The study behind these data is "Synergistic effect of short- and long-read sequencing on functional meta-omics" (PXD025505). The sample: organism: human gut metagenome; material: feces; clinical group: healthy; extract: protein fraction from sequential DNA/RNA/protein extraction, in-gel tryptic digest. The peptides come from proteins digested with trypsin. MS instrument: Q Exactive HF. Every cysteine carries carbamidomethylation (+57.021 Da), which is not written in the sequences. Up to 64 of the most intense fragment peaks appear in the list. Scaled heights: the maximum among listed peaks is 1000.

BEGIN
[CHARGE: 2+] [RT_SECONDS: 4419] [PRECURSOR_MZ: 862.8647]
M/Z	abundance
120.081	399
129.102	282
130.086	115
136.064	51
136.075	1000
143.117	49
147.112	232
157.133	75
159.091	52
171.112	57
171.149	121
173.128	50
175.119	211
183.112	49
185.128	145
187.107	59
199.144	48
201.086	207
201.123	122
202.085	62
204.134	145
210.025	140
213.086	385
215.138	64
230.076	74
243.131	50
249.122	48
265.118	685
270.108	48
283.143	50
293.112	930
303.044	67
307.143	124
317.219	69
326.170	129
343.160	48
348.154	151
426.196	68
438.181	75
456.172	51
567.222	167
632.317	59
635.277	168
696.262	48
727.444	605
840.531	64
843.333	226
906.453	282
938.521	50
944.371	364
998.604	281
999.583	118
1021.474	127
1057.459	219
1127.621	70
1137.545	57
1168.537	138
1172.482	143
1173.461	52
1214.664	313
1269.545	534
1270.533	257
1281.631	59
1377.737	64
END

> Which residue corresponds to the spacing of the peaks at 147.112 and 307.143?
Between the peaks lies a gap of 160.031, matching cysteine (C) with carbamidomethylation, for which the residue mass is 160.031.

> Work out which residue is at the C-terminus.
It is lysine (K).

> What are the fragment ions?
136.08 = immonium Y, 293.11 = b2, 265.12 = a2, 1269.55 = y10, 120.08 = immonium F, 213.09 = int(PD), 944.37 = y7, 129.10 = y1-H2O, 147.11 = y1, 843.33 = y6, 1057.46 = y8, 635.28 = y10 2+, 567.22 = y4, 1172.48 = y9, 326.17 = int(PDI), 307.14 = y2, 130.09 = y1-NH3, 438.18 = y3, 215.14 = int(IT), 456.17 = b3, 249.12 = int(TF), 696.26 = y5

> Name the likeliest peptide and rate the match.
- YEYPDITFEEMCK - 99%

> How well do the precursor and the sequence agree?
The theoretical m/z is 862.8628, which gives an error of +2.3 ppm.

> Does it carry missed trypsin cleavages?
No missed sites.

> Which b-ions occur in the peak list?
b2 and b3.